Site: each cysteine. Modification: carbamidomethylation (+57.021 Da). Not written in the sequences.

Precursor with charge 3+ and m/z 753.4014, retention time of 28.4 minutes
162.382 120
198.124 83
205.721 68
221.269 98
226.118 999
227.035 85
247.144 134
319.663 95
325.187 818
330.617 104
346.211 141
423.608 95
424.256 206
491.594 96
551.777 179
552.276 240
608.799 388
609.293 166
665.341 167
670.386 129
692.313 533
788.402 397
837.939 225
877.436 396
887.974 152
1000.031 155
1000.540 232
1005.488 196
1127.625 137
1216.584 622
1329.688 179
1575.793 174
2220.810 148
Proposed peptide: MKPQVVFVLGGPGAGKGTQCAR [highly likely]
Chemical formula: C98H164N30O27S2 | Theoretical neutral mass: 2257.1824 Da | Precursor mass error: +0.0 ppm | Share of listed intensity explained: 81% | Bonds covered: 9 of 21 | Source protein: UMP-CMP kinase (cmpk, A0A1S3LWA8) | Protein positions: 24-45 | Species: Salmo salar
Assignments:
* 198.124 = internal PQ-CO
* 226.118 = internal PQ
* 247.144 = internal VF
* 325.187 = internal PQV
* 346.211 = internal VVF
* 424.256 = internal PQVV
* 551.777 = y11²⁺
* 552.276 = y11²⁺+i
* 608.799 = y13²⁺
* 665.341 = y14²⁺
* 692.313 = y6
* 788.402 = y16²⁺
* 837.939 = y17²⁺
* 877.436 = y8
* 1000.031 = y20²⁺
* 1000.540 = y20²⁺+i
* 1005.488 = y10
* 1216.584 = y13
* 1329.688 = y14
* 1575.793 = y16

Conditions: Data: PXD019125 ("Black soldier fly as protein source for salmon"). Source species: Salmo salar. Experimental condition: material: skin mucus; time: 7 weeks of feeding. Proteolytic enzyme: trypsin. Instrument used: Q Exactive. Fragmentation used: HCD.